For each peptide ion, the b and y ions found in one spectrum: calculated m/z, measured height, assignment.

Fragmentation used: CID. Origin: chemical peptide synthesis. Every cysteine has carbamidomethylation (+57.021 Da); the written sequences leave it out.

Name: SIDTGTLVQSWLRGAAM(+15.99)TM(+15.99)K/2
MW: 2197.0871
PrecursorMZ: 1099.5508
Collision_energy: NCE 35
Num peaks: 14
613.268 143 y5
897.428 143 y8
941.979 999 y17 2+
999.493 285 y18 2+
1002.510 143 b10
1010.512 285 y9
1026.498 571 b19 2+
1056.035 285 y19 2+
1283.624 285 y11
1411.682 285 y12
1457.775 285 b13
1510.750 143 y13
1585.833 285 b15
1656.870 285 b16

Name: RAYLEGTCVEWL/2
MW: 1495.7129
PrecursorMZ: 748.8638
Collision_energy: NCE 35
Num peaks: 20
318.181 110 y2
391.209 30 b3
447.224 40 y3
476.221 30 b8 2+
504.293 70 b4
525.755 30 b9 2+
546.292 60 y4
590.277 120 b10 2+
633.336 170 b5
683.316 999 b11 2+
690.357 30 b6
706.323 130 y5
791.405 80 b7
864.392 70 y7
951.435 80 b8
993.435 60 y8
1050.504 230 b9
1106.519 20 y9
1179.546 509 b10
1269.582 20 y10

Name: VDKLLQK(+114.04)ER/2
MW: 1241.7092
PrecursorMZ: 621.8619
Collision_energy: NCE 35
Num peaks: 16
215.103 10 b2
304.162 80 y2
343.198 90 b3
456.282 370 b4
470.285 20 b7 2+
514.814 999 y7 2+
546.299 330 y3
569.366 210 b5
572.328 300 y8 2+
674.358 549 y4
697.424 60 b6
787.442 969 y5
900.526 490 y6
939.562 60 b7
1028.621 30 y7
1068.605 90 b8

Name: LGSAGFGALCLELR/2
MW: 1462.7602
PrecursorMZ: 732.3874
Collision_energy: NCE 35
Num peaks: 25
288.203 160 y2
329.182 20 b4
386.203 50 b5
417.246 370 y3
530.330 300 y4
533.272 90 b6
539.789 30 y9 2+
568.300 70 y10 2+
590.293 20 b7
603.819 80 y11 2+
647.335 220 y12 2+
661.330 80 b8
675.845 80 y13 2+
690.360 500 y5
774.414 100 b9
803.444 420 y6
874.482 220 y7
931.503 999 y8
934.445 120 b10
1047.529 150 b11
1078.571 280 y9
1135.593 440 y10
1176.572 120 b12
1206.630 40 y11
1289.656 70 b13

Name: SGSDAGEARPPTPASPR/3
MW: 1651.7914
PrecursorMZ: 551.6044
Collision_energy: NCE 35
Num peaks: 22
232.093 30 b3
264.150 30 y5 2+
347.120 60 b4
411.727 130 y8 2+
416.183 50 b9 2+
418.157 180 b5
430.241 10 y4
475.178 20 b6
489.778 120 y9 2+
525.296 430 y10 2+
527.294 80 y5
563.760 50 b12 2+
589.817 170 y11 2+
604.221 80 b7
618.328 999 y12 2+
653.847 300 y13 2+
675.258 30 b8
711.360 330 y14 2+
725.394 10 y7
754.876 140 y15 2+
822.447 40 y8
831.359 60 b9

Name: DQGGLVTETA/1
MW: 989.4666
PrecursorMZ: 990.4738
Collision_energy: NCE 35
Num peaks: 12
358.136 20 b4
421.193 10 y4
471.220 100 b5
520.261 60 y5
570.288 470 b6
633.345 30 y6
671.336 240 b7
690.367 30 y7
747.388 220 y8
800.378 719 b8
875.447 190 y9
901.426 999 b9

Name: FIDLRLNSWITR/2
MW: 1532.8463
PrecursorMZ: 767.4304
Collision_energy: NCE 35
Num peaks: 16
376.187 10 b3
480.269 30 b8 2+
523.299 20 y8 2+
575.330 10 y4
579.841 999 y9 2+
637.354 30 y10 2+
645.372 20 b5
662.362 20 y5
758.456 50 b6
776.405 30 y6
872.499 20 b7
889.489 80 y7
959.531 10 b8
1145.610 20 b9
1258.694 20 b10
1359.742 20 b11

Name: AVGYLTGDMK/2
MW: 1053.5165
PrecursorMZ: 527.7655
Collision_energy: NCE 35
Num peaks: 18
171.113 130 b2
228.134 40 b3
278.153 70 y2
391.198 130 b4
393.180 20 y3
414.202 10 y7 2+
442.713 80 y8 2+
450.202 120 y4
492.247 60 y9 2+
504.282 150 b5
551.249 220 y5
605.329 90 b6
662.351 20 b7
664.333 370 y6
777.378 90 b8
827.397 60 y7
884.418 999 y8
908.418 30 b9

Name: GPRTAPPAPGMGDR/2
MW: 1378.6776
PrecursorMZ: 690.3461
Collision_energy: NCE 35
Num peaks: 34
290.146 37 y2
311.183 122 b3
339.190 24 b7 2+
347.167 37 y3
352.163 12 y7 2+
374.709 24 b8 2+
400.690 24 y8 2+
412.230 134 b4
423.235 37 b9 2+
449.216 97 y9 2+
451.746 134 b10 2+
478.208 49 y4
483.267 244 b5
484.735 73 y10 2+
517.266 49 b11 2+
535.229 49 y5
545.777 61 b12 2+
580.320 37 b6
603.290 73 b13 2+
613.309 292 y12 2+
632.282 341 y6
661.835 292 y13 2+
677.373 61 b7
703.319 61 y7
748.410 512 b8
800.372 146 y8
845.463 37 b9
897.425 999 y9
902.484 85 b10
968.462 280 y10
1033.525 85 b11
1069.510 353 y11
1090.546 49 b12
1205.573 962 b13

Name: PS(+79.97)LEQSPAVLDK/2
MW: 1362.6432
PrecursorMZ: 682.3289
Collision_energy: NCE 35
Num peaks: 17
262.140 30 y2
375.224 100 y3
474.292 30 y4
493.761 10 y9 2+
507.185 50 b4
545.329 10 y5
633.802 999 y11 2+
635.244 50 b5
642.382 140 y6
722.276 20 b6
729.414 140 y7
857.473 80 y8
890.366 10 b8
986.515 40 y9
989.434 20 b9
1099.599 20 y10
1217.545 40 b11

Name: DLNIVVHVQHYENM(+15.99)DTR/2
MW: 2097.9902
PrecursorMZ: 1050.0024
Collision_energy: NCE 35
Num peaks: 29
343.161 20 b3
456.245 30 b4
538.229 10 y4
555.314 20 b5
652.272 20 y5
654.382 20 b6
723.315 50 y11 2+
772.849 40 y12 2+
781.315 10 y6
791.441 50 b7
822.383 30 y13 2+
878.925 20 y14 2+
890.509 80 b8
935.947 10 y15 2+
944.378 40 y7
992.489 90 y16 2+
1018.568 999 b9
1081.437 50 y8
1155.627 20 b10
1209.495 90 y9
1308.564 60 y10
1318.690 20 b11
1445.623 120 y11
1447.733 30 b12
1544.691 60 y12
1643.760 10 y13
1708.811 10 b14
1823.838 80 b15
1924.886 10 b16